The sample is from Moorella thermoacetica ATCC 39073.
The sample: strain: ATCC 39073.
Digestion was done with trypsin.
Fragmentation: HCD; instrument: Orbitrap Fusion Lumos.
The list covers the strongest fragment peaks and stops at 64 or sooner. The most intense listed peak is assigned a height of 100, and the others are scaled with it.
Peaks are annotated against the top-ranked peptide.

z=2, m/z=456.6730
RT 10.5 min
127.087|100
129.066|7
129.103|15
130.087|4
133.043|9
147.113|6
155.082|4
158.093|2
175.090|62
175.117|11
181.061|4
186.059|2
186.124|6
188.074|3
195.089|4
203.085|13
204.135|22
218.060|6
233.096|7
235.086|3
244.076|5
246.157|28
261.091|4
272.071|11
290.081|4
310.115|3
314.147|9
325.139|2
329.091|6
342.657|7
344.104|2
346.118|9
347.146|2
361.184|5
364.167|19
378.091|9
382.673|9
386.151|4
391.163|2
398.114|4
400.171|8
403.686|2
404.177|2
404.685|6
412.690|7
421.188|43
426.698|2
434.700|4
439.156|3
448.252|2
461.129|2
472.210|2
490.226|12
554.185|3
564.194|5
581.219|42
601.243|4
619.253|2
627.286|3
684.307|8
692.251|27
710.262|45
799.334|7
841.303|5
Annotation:
129.103  y1-H2O
130.087  y1-NH3
133.043  imm(C(cam))
147.113  y1
175.090  a2
186.124  y2-H2O
203.085  b2
204.135  y2
218.060  C[Carbamidomethyl]G internal
233.096  ME-CO internal
261.091  ME internal
272.071  EC[Carbamidomethyl]-H2O internal
290.081  EC[Carbamidomethyl] internal
364.167  y3
378.091  C[Carbamidomethyl]GC[Carbamidomethyl] internal
421.188  y4
564.194  y5-NH3
581.219  y5
692.251  y6-H2O
710.262  y6
841.303  y7
Proposed sequence: AMEC[Carbamidomethyl]GC[Carbamidomethyl]GK (very strong, 99%)
PTMs: carbamidomethylation on C4 and carbamidomethylation on C6 | Elemental formula: C33H57N11O13S3 | Calculated monoisotopic mass: 911.3299 Da | Precursor mass error: +1.6 ppm | Measured neutral mass: 911.331 Da
Likely interfering peptide: LDGHEDAR, charge 2, m/z 456.71; its peaks: y2 246.157, y3 361.184, y4 490.226, y5 627.286, y6 684.307, y7 799.334